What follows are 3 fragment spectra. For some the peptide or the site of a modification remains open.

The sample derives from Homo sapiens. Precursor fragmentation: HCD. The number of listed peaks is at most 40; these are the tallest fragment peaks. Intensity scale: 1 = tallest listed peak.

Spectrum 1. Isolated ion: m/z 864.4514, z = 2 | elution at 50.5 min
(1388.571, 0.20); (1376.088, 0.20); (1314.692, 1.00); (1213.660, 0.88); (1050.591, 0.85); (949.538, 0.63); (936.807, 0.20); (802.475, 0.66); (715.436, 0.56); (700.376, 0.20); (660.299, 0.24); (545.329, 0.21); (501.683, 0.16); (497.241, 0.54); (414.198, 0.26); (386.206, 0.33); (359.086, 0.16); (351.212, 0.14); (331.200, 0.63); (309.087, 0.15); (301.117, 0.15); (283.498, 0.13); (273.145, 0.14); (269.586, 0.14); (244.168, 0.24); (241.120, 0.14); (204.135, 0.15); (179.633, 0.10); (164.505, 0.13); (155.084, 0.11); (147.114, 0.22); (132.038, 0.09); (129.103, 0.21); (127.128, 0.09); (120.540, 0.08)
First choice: GDAGLTYTFSGLTLSPK
ID confidence: 0.99
Elemental formula: C78H122N18O26; Monoisotopic mass: 1726.8778 Da; Mass error: +6.1 ppm; Matched intensity: 74%; From protein: DNA oxidative demethylase ALKBH2 (ALKBH2, Q6NS38); Neutral mass: 1726.888 Da; Order taken from the database: G1-G4, G11-L12, T13-L14
Fragment matches:
129.103	y1-H2O
147.114	y1
244.168	y2
301.117	b4
331.200	y3
386.206	a5
414.198	b5
497.241	b6-H2O
545.329	y5
660.299	b7-H2O
715.436	y7
802.475	y8
949.538	y9
1050.591	y10
1213.660	y11
1314.692	y12

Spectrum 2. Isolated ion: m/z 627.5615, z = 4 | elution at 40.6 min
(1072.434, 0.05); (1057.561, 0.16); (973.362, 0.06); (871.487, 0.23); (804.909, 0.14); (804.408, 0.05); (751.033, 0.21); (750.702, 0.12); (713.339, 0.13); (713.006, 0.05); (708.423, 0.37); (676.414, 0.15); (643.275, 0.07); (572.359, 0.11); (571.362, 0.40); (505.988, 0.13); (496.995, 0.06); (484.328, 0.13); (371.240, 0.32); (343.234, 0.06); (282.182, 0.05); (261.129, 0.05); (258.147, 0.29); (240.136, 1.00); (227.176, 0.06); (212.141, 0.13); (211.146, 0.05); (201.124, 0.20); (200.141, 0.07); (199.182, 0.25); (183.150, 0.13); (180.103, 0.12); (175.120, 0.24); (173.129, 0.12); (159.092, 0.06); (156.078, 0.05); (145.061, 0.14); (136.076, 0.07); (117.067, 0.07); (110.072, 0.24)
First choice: GSLLMM(ox)NHPTNTHWYHSLPVR
ID confidence: 0.60
Could also be: GSLLM(ox)MNHPTNTHWYHSLPVR [0.40]
The doubt is over which residue is modified.
From protein: DNA oxidative demethylase ALKBH2 (ALKBH2, Q6NS38); Neutral mass: 2506.217 Da
Fragment matches (top candidate):
110.072	Imm-H
117.067	a2
136.076	Imm-Y
145.061	b2
159.092	Imm-W
173.129	internal-SL-CO
175.120	y1
183.150	internal-LP-CO
199.182	internal-LL-CO
201.124	internal-SL
211.146	internal-LP
227.176	internal-LL
240.136	b3-H2O
258.147	b3
371.240	y3
484.328	y4
571.362	y5
708.423	y6
713.006	b18(3+)
750.702	y18(3+)
751.033	y18(3+) iso1
804.408	y13(2+)
871.487	y7
1057.561	y8

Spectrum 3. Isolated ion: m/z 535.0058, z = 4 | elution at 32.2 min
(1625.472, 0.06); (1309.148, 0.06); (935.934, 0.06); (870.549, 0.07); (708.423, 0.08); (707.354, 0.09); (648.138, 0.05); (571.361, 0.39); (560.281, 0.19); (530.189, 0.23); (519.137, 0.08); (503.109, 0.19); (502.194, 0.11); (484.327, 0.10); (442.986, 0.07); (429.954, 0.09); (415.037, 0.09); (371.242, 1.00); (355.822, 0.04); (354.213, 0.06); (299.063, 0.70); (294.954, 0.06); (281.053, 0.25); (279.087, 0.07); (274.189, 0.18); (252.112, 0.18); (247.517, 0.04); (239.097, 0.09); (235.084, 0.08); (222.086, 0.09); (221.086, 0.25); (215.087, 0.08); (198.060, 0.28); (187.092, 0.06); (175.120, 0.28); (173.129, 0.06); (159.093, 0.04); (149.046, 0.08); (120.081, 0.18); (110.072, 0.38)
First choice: MM(ox)NHPTNTHWYHSLPVR
ID confidence: 0.65
Could also be: M(ox)MNHPTNTHWYHSLPVR [0.35]
The doubt is over which residue is modified.
From protein: DNA oxidative demethylase ALKBH2 (ALKBH2, Q6NS38); Neutral mass: 2135.994 Da
Fragment matches (top candidate):
110.072	Imm-H
159.093	Imm-W
175.120	y1
215.087	b2-CH4SO
252.112	internal-NH
274.189	y2
279.087	b2
354.213	y3-NH3
371.242	y3
484.327	y4
502.194	a4
530.189	b4
571.361	y5
708.423	y6